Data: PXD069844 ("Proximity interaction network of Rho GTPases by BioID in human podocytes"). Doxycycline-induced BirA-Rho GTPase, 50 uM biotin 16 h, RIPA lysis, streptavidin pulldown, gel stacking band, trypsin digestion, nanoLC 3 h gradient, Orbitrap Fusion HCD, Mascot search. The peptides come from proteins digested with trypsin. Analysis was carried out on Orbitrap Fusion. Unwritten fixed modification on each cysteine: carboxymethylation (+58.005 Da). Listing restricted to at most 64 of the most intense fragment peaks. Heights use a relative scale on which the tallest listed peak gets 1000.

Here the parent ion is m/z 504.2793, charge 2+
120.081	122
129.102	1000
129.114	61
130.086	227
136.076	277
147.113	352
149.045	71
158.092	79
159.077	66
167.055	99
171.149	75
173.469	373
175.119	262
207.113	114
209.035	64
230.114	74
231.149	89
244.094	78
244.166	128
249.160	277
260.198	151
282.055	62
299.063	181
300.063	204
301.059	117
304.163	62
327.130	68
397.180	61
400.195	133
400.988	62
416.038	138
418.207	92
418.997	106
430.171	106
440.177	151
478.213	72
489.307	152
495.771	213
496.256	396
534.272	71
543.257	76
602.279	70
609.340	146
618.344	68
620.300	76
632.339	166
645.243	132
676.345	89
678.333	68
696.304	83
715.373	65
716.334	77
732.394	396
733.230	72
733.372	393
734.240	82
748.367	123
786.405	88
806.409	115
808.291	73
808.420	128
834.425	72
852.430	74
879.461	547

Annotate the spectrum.
129.102: y1-18 | 879.461: y7 | 732.394: y6 | 147.113: y1 | 130.086: y1-17 | 495.771: precursor-17^2 | 489.307: y4 | 260.198: y2 | 748.367: b6 | 120.081: F immonium | 620.300: b5 | 618.344: y5 | 715.373: y6-17

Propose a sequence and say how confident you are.
KFNETQIK
Assignment confidence: 0.99